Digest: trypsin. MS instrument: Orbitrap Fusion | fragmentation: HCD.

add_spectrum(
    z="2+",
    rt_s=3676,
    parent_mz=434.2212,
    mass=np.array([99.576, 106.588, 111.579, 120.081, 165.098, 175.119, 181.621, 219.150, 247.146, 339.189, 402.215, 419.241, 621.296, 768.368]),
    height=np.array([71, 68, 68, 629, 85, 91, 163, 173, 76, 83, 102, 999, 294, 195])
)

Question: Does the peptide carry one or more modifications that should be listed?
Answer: None to report.

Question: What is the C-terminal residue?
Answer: The residue is arginine (R).

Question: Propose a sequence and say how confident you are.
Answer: VFSDPFR (98%)

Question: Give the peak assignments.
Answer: 419.241 -> y(3); 120.081 -> F immonium; 621.296 -> y(5); 768.368 -> y(6); 219.150 -> a(2); 402.215 -> y(3)-NH3; 175.119 -> y(1); 247.146 -> b(2)